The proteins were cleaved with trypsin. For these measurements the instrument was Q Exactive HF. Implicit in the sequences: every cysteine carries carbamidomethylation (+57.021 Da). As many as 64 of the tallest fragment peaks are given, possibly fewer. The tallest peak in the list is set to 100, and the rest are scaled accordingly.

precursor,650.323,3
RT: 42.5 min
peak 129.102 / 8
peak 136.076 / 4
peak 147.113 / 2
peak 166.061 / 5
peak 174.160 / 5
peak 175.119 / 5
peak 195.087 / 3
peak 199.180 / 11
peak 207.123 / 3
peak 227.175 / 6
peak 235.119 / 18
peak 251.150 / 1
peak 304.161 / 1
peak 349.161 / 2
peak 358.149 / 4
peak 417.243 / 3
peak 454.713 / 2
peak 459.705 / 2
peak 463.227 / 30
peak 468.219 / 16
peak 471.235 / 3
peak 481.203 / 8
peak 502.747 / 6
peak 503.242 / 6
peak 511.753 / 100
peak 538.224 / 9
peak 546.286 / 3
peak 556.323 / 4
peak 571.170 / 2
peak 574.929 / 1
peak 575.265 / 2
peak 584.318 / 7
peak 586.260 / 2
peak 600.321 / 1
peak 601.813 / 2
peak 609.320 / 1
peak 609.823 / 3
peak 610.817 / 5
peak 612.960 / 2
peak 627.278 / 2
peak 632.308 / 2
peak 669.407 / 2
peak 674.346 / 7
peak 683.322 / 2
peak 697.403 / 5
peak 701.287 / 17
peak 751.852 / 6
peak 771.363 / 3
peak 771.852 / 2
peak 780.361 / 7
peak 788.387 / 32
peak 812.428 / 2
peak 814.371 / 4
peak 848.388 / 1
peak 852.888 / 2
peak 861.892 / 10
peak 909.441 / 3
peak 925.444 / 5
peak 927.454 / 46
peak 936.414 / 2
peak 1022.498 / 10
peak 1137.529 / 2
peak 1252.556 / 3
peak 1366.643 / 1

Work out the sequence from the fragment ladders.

For the precursor at m/z 650.323 in charge state 3+, the neutral mass is 1947.947 Da.

Here is the y series, read from the C-terminus and starting from water plus a proton (19.018):
y1 175.119: +156.101 = R
y2 304.161: +129.042 = E
y3 417.243: +113.082 = L/I
y4 546.286: +129.043 = E
y5 674.346: +128.060 = Q
y6 788.387: +114.041 = N
y7 925.444: +137.057 = H
y8 1022.498: +97.054 = P
y9 1137.529: +115.031 = D
y10 1252.556: +115.027 = D
The gap from the last y ion to the whole peptide (MH+) is 696.40, which corresponds to an open gap

We read the b series from the N-terminus, starting from a proton (1.007):
b2 227.175: +226.168 = tentatively L/I + L/I
b ion 584.318: +357.143 = an open gap
b ion 697.403: +113.085 = L/I
b ion 812.428: +115.025 = D
b ion 927.454: +115.026 = D

Sequence with mass gaps: [gap 226.168][gap 357.143]LDDPHNQELER. Any L could be I.

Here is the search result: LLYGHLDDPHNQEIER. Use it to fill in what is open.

The gap of 226.168 is LL, calculated 226.168.
The gap of 357.143 is YGH, calculated 357.144.
The whole peptide comes to 1947.944 Da, against 1947.947 measured.

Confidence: confident
Fragment matches:
  136.076 immonium Y
  175.119 y1+
  195.087 internal GH
  199.180 a2+
  207.123 internal PH-CO
  227.175 b2+
  235.119 internal PH
  251.150 internal HL
  304.161 y2+
  349.161 internal PHN
  358.149 internal YGH
  417.243 y3+
  454.713 y7-NH3++
  463.227 y7++
  471.235 internal LYGH
  481.203 internal HLDD
  502.747 y8-H2O++
  503.242 y8-NH3++
  511.753 y8++
  546.286 y4+
  556.323 a5+
  574.929 y14+++
  575.265 y14+++ isotope
  584.318 b5+
  669.407 a6+
  674.346 y5+
  683.322 y11++
  697.403 b6+
  751.852 y12++
  771.363 y6-NH3+
  771.852 y13-NH3++
  780.361 y13++
  788.387 y6+
  812.428 b7+
  852.888 y14-H2O++
  861.892 y14++
  909.441 b8-H2O+
  925.444 y7+
  927.454 b8+
  1022.498 y8+
  1137.529 y9+
  1252.556 y10+